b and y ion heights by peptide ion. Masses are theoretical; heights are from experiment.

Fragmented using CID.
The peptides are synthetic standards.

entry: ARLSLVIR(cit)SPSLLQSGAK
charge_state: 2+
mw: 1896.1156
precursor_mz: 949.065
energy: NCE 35
mz_array: [275.171, 341.230, 362.203, 428.262, 490.262, 499.311, 541.346, 547.838, 572.820, 603.346, 629.362, 640.414, 647.896, 678.896, 704.438, 716.430, 753.498, 768.467, 803.462, 811.983, 835.496, 840.494, 876.012, 900.515, 910.583, 913.547, 987.547, 997.615, 1094.668, 1144.632, 1181.700, 1257.716, 1294.784, 1356.785, 1407.868, 1469.869, 1535.927, 1622.959, 1669.985, 1679.980, 1751.017]
intensity_array: [20, 20, 160, 40, 70, 10, 90, 30, 20, 170, 10, 270, 40, 20, 40, 90, 310, 140, 120, 40, 20, 80, 110, 659, 569, 500, 999, 330, 50, 100, 120, 140, 240, 30, 310, 20, 180, 70, 20, 50, 70]
annotation: ["y3", "b3", "y4", "b4", "y5", "b9++", "b5", "b10++", "y11++", "y6", "y12++", "b6", "b12++", "y13++", "b13++", "y7", "b7", "b14++", "y8", "b15++", "y16++", "b16++", "b17++", "y9", "b8", "y17++", "y10", "b9", "b10", "y11", "b11", "y12", "b12", "y13", "b13", "y14", "b14", "b15", "y16", "b16", "b17"]

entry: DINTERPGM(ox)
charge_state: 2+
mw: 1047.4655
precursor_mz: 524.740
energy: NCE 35
mz_array: [223.075, 229.118, 320.127, 343.161, 410.685, 442.217, 444.209, 467.227, 476.229, 573.251, 605.271, 706.319, 729.353, 820.362, 883.427]
intensity_array: [50, 350, 699, 200, 524, 75, 425, 225, 824, 250, 475, 425, 774, 999, 50]
annotation: ["y2", "b2", "y3", "b3", "y7++", "b8++", "b4", "y8++", "y4", "b5", "y5", "y6", "b6", "y7", "b8"]

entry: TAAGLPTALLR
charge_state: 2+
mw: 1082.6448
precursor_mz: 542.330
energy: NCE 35
mz_array: [173.092, 175.119, 244.129, 288.203, 301.151, 335.716, 401.287, 414.235, 456.287, 491.806, 511.287, 670.425, 783.509, 796.456, 840.530, 911.567]
intensity_array: [30, 50, 30, 30, 20, 40, 10, 410, 100, 10, 10, 999, 30, 10, 110, 140]
annotation: ["b2", "y1", "b3", "y2", "b4", "y6++", "y3", "b5", "y9++", "y10++", "b6", "y6", "y7", "b9", "y8", "y9"]

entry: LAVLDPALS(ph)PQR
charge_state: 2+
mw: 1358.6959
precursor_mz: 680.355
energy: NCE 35
mz_array: [284.197, 303.178, 376.179, 397.281, 400.230, 424.705, 482.218, 512.308, 538.760, 567.229, 588.295, 609.361, 623.813, 751.350, 793.482, 848.403, 960.480, 963.430, 1076.514, 1175.582, 1185.592]
intensity_array: [180, 20, 30, 80, 130, 90, 40, 410, 40, 180, 240, 50, 70, 110, 150, 999, 10, 410, 180, 20, 20]
annotation: ["b3", "y2", "y6++", "b4", "y3", "y7++", "y8++", "b5", "y9++", "y4", "y10++", "b6", "y11++", "y6", "b8", "y7", "b9", "y8", "y9", "y10", "b11"]